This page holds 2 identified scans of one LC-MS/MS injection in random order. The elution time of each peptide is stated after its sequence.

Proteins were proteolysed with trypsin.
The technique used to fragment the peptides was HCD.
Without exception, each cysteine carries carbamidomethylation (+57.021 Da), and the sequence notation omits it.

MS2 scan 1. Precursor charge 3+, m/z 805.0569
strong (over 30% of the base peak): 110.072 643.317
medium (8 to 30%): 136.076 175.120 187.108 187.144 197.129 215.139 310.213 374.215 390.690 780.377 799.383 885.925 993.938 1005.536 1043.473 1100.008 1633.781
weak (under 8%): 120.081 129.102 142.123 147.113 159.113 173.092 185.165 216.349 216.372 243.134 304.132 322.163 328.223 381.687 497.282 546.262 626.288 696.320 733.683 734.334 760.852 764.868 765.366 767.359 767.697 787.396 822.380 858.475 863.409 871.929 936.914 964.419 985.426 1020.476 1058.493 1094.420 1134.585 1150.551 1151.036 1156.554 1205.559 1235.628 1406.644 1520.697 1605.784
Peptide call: LTLVNNDDRDSYNLHPGDAQR
Estimated confidence: almost certain
Peaks accounted for: {"175.12": "y1", "374.22": "y3", "546.26": "y5", "643.32": "y6", "322.16": "y6^2", "780.38": "y7", "390.69": "y7^2", "764.87": "y13^2", "822.38": "y14^2", "936.91": "y16^2", "993.94": "y17^2", "1043.47": "y18^2", "1100.01": "y19^2", "733.68": "y19^3", "767.36": "y20^3", "215.14": "b2", "328.22": "b3", "1156.55": "b10", "1406.64": "b12", "1520.70": "b13", "760.85": "b13^2", "1633.78": "b14", "885.93": "b15^2", "1020.48": "b18^2", "626.29": "y6-NH3", "381.69": "y7-H2O^2", "985.43": "y17-NH3^2", "197.13": "b2-H2O", "310.21": "b3-H2O", "187.14": "a2", "1605.78": "a14", "799.38": "precursor-NH3^3", "110.07": "H immonium", "136.08": "Y immonium", "765.37": "y13^2 13C", "767.70": "y20^3 13C"}
Retention time: 56.3 min

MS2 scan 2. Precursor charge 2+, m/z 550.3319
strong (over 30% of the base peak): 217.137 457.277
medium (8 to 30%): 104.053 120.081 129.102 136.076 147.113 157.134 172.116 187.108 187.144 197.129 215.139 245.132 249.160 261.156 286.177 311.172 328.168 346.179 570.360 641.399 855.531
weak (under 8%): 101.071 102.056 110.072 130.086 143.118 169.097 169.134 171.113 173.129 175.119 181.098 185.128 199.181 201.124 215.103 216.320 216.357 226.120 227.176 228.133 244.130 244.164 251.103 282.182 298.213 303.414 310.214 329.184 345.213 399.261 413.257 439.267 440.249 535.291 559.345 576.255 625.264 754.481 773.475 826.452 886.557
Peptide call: MITLAIPVNK
Estimated confidence: almost certain
Peaks accounted for: {"147.11": "y1", "261.16": "y2", "457.28": "y4", "570.36": "y5", "641.40": "y6", "754.48": "y7", "855.53": "y8", "245.13": "b2", "346.18": "b3", "129.10": "y1-H2O", "130.09": "y1-NH3", "244.13": "y2-NH3", "439.27": "y4-H2O", "440.25": "y4-NH3", "328.17": "b3-H2O", "217.14": "a2", "157.13": "LA-CO internal", "169.13": "PV-CO internal", "185.13": "LA internal", "187.14": "IT-CO internal", "197.13": "PV internal", "215.14": "IT internal", "282.18": "AIP internal", "286.18": "TLA internal", "298.21": "LAI internal", "310.21": "IPV internal", "311.17": "PVN internal", "399.26": "ITLA internal", "104.05": "M immonium"}
Retention time: 67.5 min